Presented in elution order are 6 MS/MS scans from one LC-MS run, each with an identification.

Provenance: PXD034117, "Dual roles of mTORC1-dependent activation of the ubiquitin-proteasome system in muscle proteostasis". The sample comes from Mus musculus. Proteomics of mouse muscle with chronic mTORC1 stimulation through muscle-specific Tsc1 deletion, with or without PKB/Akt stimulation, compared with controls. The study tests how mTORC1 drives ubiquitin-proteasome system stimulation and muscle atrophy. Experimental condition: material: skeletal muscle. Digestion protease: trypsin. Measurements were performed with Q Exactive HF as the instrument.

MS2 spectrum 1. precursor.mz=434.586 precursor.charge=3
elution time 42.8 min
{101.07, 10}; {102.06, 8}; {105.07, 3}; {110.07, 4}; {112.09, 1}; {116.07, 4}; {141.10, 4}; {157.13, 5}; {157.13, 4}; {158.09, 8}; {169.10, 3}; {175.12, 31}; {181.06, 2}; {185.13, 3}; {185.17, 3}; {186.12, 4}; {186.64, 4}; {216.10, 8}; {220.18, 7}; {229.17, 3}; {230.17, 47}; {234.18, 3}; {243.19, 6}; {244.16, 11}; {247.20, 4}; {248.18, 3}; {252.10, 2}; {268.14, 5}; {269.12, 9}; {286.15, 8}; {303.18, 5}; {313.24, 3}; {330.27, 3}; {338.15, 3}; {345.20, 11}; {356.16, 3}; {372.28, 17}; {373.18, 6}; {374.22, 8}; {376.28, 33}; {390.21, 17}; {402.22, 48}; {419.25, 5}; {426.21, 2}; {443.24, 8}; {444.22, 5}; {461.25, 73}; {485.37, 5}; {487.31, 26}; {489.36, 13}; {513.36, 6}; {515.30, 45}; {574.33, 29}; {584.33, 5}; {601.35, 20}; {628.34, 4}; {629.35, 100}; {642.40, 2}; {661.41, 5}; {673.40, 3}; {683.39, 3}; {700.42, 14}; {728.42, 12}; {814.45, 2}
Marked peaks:
175.12	y1
303.18	y2
390.21	y3
461.25	y4
574.33	y5
673.40	y6
345.20	b1
402.22	b2
515.30	b3
629.35	b4
728.42	b5
158.09	y1-17
286.15	y2-17
373.18	y3-17
443.24	y4-18
444.22	y4-17
374.22	a2
487.31	a3
601.35	a4
700.42	a5
157.13	IA-28 internal
185.13	IA internal
216.10	SQ internal
101.07	immonium Q
112.09	immonium R-17
230.17	whole tag
Peptide call: [TMT6plex]-N[Deamidated]GINVIASQR 99%
Elemental formula: C52[13C]4H97N16[15N]O18

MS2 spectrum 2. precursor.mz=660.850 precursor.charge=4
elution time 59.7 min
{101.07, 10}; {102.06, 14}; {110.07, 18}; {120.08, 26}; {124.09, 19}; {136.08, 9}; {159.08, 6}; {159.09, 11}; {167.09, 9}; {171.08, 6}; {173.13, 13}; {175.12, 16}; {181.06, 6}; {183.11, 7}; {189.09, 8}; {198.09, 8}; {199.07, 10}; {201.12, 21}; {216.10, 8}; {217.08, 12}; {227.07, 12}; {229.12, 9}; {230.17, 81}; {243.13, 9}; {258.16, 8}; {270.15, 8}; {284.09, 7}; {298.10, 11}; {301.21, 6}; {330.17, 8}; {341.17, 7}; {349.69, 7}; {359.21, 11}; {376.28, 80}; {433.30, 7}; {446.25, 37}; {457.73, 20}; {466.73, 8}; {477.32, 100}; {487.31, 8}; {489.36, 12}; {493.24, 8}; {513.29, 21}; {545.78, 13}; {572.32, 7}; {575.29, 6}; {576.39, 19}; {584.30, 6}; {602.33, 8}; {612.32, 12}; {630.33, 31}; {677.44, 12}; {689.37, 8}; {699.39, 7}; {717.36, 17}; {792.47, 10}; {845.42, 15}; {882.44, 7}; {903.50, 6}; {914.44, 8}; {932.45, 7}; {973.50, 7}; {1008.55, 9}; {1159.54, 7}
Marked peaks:
376.28	y1
477.32	y2
576.39	y3
677.44	y4
792.47	y5
1008.55	y7
359.21	b1
446.25	b2
630.33	b4
717.36	b5
845.42	b6
932.45	b7
903.50	y6-18
612.32	b4-18
914.44	b7-18
1159.54	b10-18
602.33	a4
689.37	a5
159.08	SA internal
173.13	SL-28 internal
183.11	SL-18 internal
189.09	SE-28 internal
198.09	SQ-18 internal
199.07	SE-18 internal
201.12	SL internal
216.10	SQ internal
217.08	SE internal
229.12	EV internal
243.13	LE internal
330.17	SLE internal
101.07	immonium Q
102.06	immonium E
230.17	whole tag
Peptide call: [TMT6plex]-ESPSSQSASSLEVLSEDTVTK[TMT6plex] via the M+1 peak 99%
Elemental formula: C105[13C]8H189N25[15N]2O44

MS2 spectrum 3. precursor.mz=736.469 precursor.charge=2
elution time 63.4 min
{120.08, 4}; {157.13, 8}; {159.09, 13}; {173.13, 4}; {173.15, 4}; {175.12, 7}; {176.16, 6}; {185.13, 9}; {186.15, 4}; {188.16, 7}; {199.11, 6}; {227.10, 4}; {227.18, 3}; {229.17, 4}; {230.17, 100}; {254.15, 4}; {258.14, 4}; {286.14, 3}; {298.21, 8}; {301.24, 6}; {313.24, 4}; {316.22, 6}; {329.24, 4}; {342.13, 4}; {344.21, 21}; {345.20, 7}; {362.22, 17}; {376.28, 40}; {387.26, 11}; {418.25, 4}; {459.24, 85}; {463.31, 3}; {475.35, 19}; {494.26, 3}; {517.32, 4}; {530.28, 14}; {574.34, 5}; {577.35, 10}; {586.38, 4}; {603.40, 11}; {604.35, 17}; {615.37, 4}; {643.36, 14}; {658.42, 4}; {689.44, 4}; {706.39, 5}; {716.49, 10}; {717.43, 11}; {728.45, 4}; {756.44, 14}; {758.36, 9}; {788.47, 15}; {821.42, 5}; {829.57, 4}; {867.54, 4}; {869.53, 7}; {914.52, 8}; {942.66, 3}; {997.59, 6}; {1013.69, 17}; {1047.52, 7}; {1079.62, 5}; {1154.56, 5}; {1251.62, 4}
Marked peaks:
376.28	y1
475.35	y2
603.40	y3
716.49	y4
829.57	y5
942.66	y6
1013.69	y7
344.21	b1
459.24	b2
530.28	b3
643.36	b4
756.44	b5
869.53	b6
997.59	b7
586.38	y3-17
1079.62	b8-17
316.22	a1
615.37	a4
728.45	a5
157.13	AL-28 internal
185.13	AL internal
227.18	LL internal
298.21	ALL internal
230.17	whole tag
Peptide call: [TMT6plex]-NN[Deamidated]ALLLQVK[TMT6plex] 90%; [TMT6plex]-N[Deamidated]NALLLQVK[TMT6plex] 5%
These differ only in where the modification sits.
Elemental formula: C61[13C]8H120N14[15N]2O18

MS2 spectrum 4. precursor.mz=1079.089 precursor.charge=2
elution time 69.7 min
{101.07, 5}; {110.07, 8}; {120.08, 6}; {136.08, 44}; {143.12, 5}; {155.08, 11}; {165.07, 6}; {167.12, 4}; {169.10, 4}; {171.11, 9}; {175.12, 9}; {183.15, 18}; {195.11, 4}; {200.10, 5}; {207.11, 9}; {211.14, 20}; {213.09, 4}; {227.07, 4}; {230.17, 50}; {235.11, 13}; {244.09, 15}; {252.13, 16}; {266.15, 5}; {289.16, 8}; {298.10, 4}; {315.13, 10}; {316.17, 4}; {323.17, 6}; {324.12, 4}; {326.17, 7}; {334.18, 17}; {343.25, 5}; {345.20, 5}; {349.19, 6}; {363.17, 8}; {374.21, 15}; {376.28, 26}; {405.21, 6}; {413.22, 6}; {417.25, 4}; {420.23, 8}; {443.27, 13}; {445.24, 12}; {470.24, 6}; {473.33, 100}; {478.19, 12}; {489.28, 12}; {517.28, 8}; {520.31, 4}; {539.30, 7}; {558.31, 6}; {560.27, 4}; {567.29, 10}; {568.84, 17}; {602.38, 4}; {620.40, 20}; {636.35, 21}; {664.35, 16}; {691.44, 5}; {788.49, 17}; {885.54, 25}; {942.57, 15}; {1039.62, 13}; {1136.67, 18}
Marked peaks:
376.28	y1
473.33	y2
620.40	y3
691.44	y4
788.49	y5
885.54	y6
942.57	y7
1039.62	y8
1136.67	y9
568.84	y9^2
171.11	b2
334.18	b3
405.21	b4
316.17	b3-18
143.12	a2
155.08	PG internal
167.12	PP-28 internal
169.10	PA internal
183.15	PL-28 internal
195.11	PP internal
200.10	AQ internal
207.11	YA-28 internal
211.14	PL internal
213.09	DP internal
235.11	YA internal
244.09	QD internal
252.13	PPG internal
266.15	PPA internal
315.13	AQD internal
323.17	GPPA internal
326.17	DPL internal
349.19	PPGP internal
363.17	YAQ internal
374.21	PLY internal
413.22	PPAF internal
420.23	PGPPA internal
478.19	YAQD internal
517.28	PPGPPA internal
567.29	PGPPAF internal
101.07	immonium Q
120.08	immonium F
136.08	immonium Y
230.17	whole tag
Peptide call: AVYAQDPLYPPGPPAFPK[TMT6plex] 99%
Elemental formula: C102[13C]4H154N21[15N]O26

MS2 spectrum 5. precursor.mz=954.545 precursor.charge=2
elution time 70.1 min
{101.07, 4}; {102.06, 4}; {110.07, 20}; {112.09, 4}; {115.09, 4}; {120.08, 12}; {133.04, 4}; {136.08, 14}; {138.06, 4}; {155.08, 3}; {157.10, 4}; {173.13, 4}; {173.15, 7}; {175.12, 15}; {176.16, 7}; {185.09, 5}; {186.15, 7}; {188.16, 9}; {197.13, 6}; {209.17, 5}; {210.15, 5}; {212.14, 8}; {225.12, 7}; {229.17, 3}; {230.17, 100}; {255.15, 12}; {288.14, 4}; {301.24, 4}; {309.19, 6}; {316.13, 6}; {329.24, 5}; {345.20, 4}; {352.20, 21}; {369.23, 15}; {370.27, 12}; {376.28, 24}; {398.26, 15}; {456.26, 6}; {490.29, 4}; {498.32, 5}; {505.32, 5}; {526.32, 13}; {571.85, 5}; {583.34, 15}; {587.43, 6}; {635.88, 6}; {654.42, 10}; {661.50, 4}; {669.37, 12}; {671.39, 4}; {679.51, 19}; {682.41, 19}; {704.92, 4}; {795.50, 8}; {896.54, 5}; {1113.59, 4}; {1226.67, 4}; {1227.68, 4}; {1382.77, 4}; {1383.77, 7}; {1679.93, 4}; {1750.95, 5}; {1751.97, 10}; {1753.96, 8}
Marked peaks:
175.12	y1
369.23	y3
456.26	y4
669.37	y6
1113.59	y10
1226.67	y11
1382.77	y13
398.26	b2
526.32	b3
583.34	b4
682.41	b5
795.50	b6
896.54	b7
255.15	y2-17
352.20	y3-17
370.27	a2
498.32	a3
654.42	a5
101.07	immonium Q
102.06	immonium E
112.09	immonium R-17
230.17	whole tag
1227.68	y11 isotope
Peptide call: [TMT6plex]-PAQGVITTLENVSPPR 99%
Elemental formula: C81[13C]4H143N22[15N]O26

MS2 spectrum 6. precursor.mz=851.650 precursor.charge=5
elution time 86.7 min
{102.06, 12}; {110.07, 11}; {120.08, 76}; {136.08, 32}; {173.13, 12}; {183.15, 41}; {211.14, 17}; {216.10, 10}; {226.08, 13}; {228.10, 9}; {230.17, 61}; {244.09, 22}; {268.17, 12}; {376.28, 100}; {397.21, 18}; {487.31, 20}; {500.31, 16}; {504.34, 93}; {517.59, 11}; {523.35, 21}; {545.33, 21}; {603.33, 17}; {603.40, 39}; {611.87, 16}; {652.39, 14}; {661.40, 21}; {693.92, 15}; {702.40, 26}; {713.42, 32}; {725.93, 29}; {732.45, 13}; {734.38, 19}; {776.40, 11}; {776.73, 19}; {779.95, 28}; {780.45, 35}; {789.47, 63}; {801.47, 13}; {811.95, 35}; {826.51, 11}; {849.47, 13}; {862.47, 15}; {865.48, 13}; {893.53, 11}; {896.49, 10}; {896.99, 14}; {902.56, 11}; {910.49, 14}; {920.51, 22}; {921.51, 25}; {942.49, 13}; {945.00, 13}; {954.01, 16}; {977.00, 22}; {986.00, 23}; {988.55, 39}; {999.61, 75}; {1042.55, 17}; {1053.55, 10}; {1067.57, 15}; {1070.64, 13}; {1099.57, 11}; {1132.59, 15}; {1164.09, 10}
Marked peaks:
376.28	y1
504.34	y2
603.40	y3
732.45	y4
789.47	y5
902.56	y6
999.61	y7
500.31	y7^2
1070.64	y8
865.48	b5
611.87	b6^2
661.40	b7^2
725.93	b8^2
811.95	b10^2
862.47	b11^2
942.49	b12^2
986.00	b13^2
1042.55	b14^2
1099.57	b15^2
1164.09	b16^2
487.31	y2-17
801.47	b5-64
977.00	b13-18^2
183.15	PI-28 internal
211.14	PI internal
216.10	NE-28 internal
226.08	NE-18 internal
244.09	NE internal
268.17	PIG internal
397.21	PIGE internal
102.06	immonium E
120.08	immonium F
136.08	immonium Y
230.17	whole tag
Peptide call: [TMT6plex]-M[Oxidation]FILDK[TMT6plex]VEGDTC[Carbamidomethyl]SLNEFSITGSTYAPIGEVQK[TMT6plex] via the M+1 peak 99%
Elemental formula: C180[13C]12H305N40[15N]3O60S2